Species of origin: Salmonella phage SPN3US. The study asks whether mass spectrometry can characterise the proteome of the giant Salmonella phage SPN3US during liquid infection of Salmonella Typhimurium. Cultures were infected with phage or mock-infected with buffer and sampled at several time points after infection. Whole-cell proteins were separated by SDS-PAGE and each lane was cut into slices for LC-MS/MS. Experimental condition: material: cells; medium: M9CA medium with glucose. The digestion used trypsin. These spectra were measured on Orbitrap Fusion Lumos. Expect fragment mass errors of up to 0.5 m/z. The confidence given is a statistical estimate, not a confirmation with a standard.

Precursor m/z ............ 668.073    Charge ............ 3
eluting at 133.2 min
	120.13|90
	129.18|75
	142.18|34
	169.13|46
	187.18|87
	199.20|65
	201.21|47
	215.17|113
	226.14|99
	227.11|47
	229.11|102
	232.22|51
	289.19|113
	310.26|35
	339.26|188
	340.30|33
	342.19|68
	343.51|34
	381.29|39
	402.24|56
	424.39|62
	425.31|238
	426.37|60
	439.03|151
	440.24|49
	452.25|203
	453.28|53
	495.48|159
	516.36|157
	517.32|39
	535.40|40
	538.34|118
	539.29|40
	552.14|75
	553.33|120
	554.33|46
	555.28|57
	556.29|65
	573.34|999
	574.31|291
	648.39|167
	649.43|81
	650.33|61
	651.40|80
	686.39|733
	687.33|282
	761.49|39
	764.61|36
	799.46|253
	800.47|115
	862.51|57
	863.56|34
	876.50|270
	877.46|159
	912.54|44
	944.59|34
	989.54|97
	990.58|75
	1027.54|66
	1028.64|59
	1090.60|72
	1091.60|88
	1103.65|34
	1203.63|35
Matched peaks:
y2 +GR 232.22
y3 +G 289.19
y4 +L 402.24
y5 +N 516.36
y6 +G 573.34
y7 +I 686.39
y8 +L 799.46
y9 +L 912.54
y10 +D 1027.54
b2 +IT 215.17
b5 +PQL 553.33
b8 +LPV 862.51
b10 +ID 1090.60
b11 +L 1203.63
y6-H2O 555.28
y6-NH3 556.29
b5-H2O 535.40
b6-H2O 648.39
a2 187.18
y5 iso1 517.32
b5 iso1 554.33
y6 iso1 574.31
y7 iso1 687.33
y8 iso1 800.47
b8 iso1 863.56
Suggested sequence: ITPQLLPVIDLLIGNLGGR
Probability: 99%
Modifications: none
Theoretical neutral mass: 2001.1986 Da
Matched intensity: 55%
Protein: Uncharacterized protein (SPN3US_0013, G5DEA6)
Position in protein: 150-168
Taxon: Salmonella phage
Neutral mass: 2001.197 Da
Residues the ladder does not order: I1-T2, P3-L5, L6-V8, G18-R19